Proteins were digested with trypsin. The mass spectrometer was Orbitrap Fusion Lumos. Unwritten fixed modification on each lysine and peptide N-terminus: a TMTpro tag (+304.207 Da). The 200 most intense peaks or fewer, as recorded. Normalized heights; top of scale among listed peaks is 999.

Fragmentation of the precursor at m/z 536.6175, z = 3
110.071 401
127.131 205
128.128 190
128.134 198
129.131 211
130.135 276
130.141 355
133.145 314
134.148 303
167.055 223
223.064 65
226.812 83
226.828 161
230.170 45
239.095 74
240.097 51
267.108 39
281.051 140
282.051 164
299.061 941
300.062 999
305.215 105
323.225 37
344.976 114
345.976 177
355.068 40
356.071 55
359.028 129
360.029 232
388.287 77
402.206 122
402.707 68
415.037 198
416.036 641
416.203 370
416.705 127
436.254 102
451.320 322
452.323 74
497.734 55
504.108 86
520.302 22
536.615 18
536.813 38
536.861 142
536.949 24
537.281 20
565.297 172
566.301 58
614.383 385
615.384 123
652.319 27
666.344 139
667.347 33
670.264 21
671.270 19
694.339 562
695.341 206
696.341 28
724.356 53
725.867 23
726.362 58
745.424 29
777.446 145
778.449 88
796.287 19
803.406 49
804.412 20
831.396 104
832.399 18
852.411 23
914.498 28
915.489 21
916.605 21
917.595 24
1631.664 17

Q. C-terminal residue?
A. The residue is lysine (K).

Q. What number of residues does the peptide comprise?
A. 7 residues.

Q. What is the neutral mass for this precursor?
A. The calculation (m/z − 1.00728) × 3 returns 1606.831 Da.

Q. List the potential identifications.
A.
#1 MQ[+0.9840]EHYYK [high]

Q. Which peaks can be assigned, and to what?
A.
451.32,y1
614.38,y2
777.45,y3
914.50,y4
436.25,b1
565.30,b2
694.34,b3
831.40,b4
416.20,b4^2+
497.73,b5^2+
666.34,a3
803.41,a4
536.62,precursor^3+
110.07,Imm-H
305.22,intact tag
127.13,reporter
128.13,reporter
128.13,reporter
129.13,reporter
130.14,reporter
130.14,reporter
133.15,reporter
134.15,reporter
416.71,b4^2+ iso1
452.32,y1 iso1
536.95,precursor^3+ iso1
537.28,precursor^3+ iso2
566.30,b2 iso1
615.38,y2 iso1
667.35,a3 iso1
695.34,b3 iso1
696.34,b3 iso2
778.45,y3 iso1
804.41,a4 iso1
832.40,b4 iso1

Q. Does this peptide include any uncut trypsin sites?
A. None present.

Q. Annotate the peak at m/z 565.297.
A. m/z: 565.297 | Ion: b2 | Description: the first 2 residues (MQ), charge 1+

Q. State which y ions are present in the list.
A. y1, y2, y3 and y4.